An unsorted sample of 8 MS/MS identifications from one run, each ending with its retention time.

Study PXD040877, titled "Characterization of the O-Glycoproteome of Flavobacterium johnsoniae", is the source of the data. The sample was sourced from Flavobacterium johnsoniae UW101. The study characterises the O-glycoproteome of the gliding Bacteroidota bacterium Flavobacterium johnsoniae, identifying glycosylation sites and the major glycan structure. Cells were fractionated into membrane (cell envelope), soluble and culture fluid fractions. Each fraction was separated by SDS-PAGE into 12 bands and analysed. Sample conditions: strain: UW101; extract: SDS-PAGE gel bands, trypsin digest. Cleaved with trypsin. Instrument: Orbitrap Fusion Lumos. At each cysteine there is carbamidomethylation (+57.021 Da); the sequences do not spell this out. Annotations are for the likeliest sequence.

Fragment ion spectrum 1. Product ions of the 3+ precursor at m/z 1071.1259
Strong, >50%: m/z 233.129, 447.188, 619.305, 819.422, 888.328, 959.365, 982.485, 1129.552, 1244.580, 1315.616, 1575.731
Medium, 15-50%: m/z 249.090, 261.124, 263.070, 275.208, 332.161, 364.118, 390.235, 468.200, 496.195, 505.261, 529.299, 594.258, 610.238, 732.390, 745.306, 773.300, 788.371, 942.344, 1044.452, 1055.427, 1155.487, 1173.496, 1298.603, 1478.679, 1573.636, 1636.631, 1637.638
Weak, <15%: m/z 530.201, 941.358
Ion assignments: y2 +KK 275.208 | y3 +D 390.235 | y4 +D 505.261 | y5 +N 619.305 | y6 +I 732.390 | y7 +S 819.422 | y8 +Y 982.485 | y9 +F 1129.552 | y10 +D 1244.580 | y11 +A 1315.616 | y12 +Y 1478.679 | y13 +P 1575.731 | y13++ 788.371 | b4 496.195 | b5 +N 610.238 | b6 +Y 773.300 | b7 +D 888.328 | b8 +A 959.365 | b10 +LT 1173.496 | b14 1636.631 | b8-H2O 941.358 | b8-NH3 942.344 | b9-NH3 1055.427 | b10-H2O 1155.487 | a4 468.200 | a6 745.306 | internal PY-CO 233.129 | internal TM[Oxidation] 249.090 | internal PY 261.124 | internal M[Oxidation]D 263.070 | internal PYA 332.161 | internal TM[Oxidation]D 364.118 | internal PYAD 447.188 | internal DHNY 530.201 | internal PYADF 594.258 | b14 isotope 1637.638
Best hit: GWDHNYDALTM[Oxidation]DSNPYADFYSINDDKK (99%)
RT: 37.8 min

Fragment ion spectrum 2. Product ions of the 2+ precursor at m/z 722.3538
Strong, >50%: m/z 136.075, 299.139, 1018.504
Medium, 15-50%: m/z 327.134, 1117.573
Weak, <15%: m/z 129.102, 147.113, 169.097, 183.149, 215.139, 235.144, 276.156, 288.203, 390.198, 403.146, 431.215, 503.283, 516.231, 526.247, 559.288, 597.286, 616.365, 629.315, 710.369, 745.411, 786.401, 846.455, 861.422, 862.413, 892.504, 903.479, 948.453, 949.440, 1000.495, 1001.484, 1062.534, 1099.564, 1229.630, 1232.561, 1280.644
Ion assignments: y1 +K 147.113 | y2 +E 276.156 | y3 +N 390.198 | y4 +L 503.283 | y5 +I 616.365 | y6 +E 745.411 | y7 +T 846.455 | y8 +G 903.479 | y9 +N[Deamidated] 1018.504 | y10 +V 1117.573 | y10++ 559.288 | y11 +Y 1280.644 | b2 +YY 327.134 | y1-H2O 129.102 | y9-H2O 1000.495 | y9-NH3 1001.484 | y10-H2O 1099.564 | a2 299.139 | internal N[Deamidated]GTE 403.146 | immonium Y 136.075
Best hit: YYVN[Deamidated]GTEILNEK (99%)
RT: 34.9 min

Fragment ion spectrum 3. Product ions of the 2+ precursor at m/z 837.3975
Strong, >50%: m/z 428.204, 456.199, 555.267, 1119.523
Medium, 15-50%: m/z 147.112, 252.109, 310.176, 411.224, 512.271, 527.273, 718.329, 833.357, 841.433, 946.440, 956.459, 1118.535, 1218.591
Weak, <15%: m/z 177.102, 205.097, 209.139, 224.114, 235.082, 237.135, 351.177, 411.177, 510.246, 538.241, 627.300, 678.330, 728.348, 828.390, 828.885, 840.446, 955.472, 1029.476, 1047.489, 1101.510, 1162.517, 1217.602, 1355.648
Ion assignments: y1 +K 147.112 | y2 +Y 310.176 | y3 +T 411.224 | y4 +T 512.271 | y5 +N[Deamidated] 627.300 | y6 +T 728.348 | y7 +L 841.433 | y8 +D 956.459 | y9 +Y 1119.523 | y10 +V 1218.591 | y11 +H 1355.648 | y11++ 678.330 | b2 +GF 205.097 | b4 +NH 456.199 | b5 +V 555.267 | b6 +Y 718.329 | b7 +D 833.357 | b8 +L 946.440 | b9 +T 1047.489 | b10 +N[Deamidated] 1162.517 | y9-H2O 1101.510 | b5-NH3 538.241 | b9-H2O 1029.476 | a2 177.102 | a4 428.204 | a5 527.273 | p-H2O++ 828.390 | p-NH3++ 828.885 | internal HV-CO 209.139 | internal NH-CO 224.114 | internal HV 237.135 | internal NH 252.109 | internal NHV 351.177
Best hit: GFNHVYDLTN[Deamidated]TTYK (99%)
RT: 30.7 min

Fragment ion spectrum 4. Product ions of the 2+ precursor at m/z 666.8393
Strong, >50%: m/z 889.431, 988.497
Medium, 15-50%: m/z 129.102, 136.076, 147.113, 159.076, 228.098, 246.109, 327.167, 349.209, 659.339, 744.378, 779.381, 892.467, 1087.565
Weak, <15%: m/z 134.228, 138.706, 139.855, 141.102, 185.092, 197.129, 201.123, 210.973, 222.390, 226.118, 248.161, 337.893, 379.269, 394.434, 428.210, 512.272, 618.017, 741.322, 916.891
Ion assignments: y1 +K 147.113 | y2 +T 248.161 | y3 +T 349.209 | y4 +Y 512.272 | y5 +F 659.339 | y7 +TE 889.431 | y8 +V 988.497 | y9 +V 1087.565 | b2 +TG 159.076 | b3 +S 246.109 | y1-H2O 129.102 | b3-H2O 228.098 | b4-H2O 327.167 | internal VT 201.123 | immonium Y 136.076
Best hit: TGSVVTEFYTTK (99%)
RT: 31.7 min

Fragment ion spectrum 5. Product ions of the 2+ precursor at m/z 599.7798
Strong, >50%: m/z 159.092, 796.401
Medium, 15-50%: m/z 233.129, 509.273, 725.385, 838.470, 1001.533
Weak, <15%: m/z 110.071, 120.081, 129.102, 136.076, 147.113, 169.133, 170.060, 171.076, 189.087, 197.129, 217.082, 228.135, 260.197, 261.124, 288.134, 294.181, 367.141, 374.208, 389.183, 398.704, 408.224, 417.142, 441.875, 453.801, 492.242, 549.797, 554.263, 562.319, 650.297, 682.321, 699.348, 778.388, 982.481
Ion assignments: y1 +K 147.113 | y2 +F 294.181 | y3 +N 408.224 | y4 +T 509.273 | y5 +W[Trp->Kynurenin] 699.348 | y6 +P 796.401 | y6++ 398.704 | y7 +W 982.481 | b2 +TD 217.082 | y1-H2O 129.102 | y4-NH3 492.242 | y5-NH3 682.321 | y6-H2O 778.388 | a2 189.087 | internal PW[Trp->Kynurenin] 288.134 | internal PW[Trp->Kynurenin]T 389.183 | internal PW[Trp->Kynurenin]TNF 650.297 | immonium F 120.081 | immonium W 159.092
Best hit: TDWPW[Trp->Kynurenin]TNFK (90%)
RT: 38.1 min

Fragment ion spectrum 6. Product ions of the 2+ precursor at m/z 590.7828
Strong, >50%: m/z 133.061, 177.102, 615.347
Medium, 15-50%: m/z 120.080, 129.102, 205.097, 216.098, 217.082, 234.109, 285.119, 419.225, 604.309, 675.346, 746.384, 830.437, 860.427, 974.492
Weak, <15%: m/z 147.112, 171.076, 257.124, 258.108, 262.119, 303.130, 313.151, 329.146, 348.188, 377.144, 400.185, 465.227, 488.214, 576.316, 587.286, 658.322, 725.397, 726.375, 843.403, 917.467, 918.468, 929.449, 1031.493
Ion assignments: y1 +N 133.061 | y2 +T 234.109 | b5 604.309 | b6 +A 675.346 | b7 +A 746.384 | b8 +N 860.427 | y2-H2O 216.098 | y2-NH3 217.082 | y3-H2O 303.130 | b4-NH3 488.214 | b5-NH3 587.286 | b6-NH3 658.322 | b8-NH3 843.403 | b9-H2O 929.449 | b9-H2O++ 465.227 | a5 576.316 | internal AAN 257.124 | internal DNV 329.146 | internal FDN 377.144 | internal DNVA 400.185 | immonium F 120.080
Best hit: KFDNVAANSTN (99%)
RT: 21.1 min

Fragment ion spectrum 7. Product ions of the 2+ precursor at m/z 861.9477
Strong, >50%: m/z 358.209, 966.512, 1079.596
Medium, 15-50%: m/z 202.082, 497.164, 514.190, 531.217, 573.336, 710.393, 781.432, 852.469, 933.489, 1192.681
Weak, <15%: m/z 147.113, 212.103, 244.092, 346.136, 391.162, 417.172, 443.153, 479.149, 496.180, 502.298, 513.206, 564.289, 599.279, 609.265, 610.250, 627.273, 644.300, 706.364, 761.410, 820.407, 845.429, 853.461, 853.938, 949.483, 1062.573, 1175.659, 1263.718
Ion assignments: y1 +K 147.113 | y4 +QNI 502.298 | y5 +A 573.336 | y6 +H 710.393 | y7 +A 781.432 | y8 +A 852.469 | y9 +N 966.512 | y10 +I 1079.596 | y11 +I 1192.681 | y12 +A 1263.718 | y15++ +GSN 761.410 | b2 +NS 202.082 | b4 +GS 346.136 | b6 +NA 531.217 | b7 +I 644.300 | y9-NH3 949.483 | y10-NH3 1062.573 | y11-NH3 1175.659 | b5-NH3 443.153 | b6-H2O 513.206 | b6-NH3 514.190 | b7-NH3 627.273
Best hit: NSGSNAIINAAHAQNIK (99%)
RT: 25.1 min

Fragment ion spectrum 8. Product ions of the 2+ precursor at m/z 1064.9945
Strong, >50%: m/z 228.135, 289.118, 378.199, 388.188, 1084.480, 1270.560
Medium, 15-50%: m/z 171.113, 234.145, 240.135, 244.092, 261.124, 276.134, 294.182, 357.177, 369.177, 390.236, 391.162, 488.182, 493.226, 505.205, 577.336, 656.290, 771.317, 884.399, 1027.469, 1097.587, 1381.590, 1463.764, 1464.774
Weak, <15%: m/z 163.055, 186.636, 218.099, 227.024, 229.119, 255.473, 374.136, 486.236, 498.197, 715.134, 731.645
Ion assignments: y2 +SK 234.145 | y4 +GS 378.199 | y5 +D 493.226 | y6 +Y 656.290 | y7 +D 771.317 | y8 +L 884.399 | y9 +E[Methyl] 1027.469 | y10 +G 1084.480 | y11 +W 1270.560 | b2 +IN 228.135 | y12-NH3 1381.590 | b4-NH3 486.236 | internal DI 229.119 | internal QD 244.092 | internal FQ 276.134 | internal QDI 357.177 | internal FQD 391.162 | internal NFQD 505.205
Best hit: INFQDIQWGE[Methyl]LDYDGSSK (90%)
RT: 44.9 min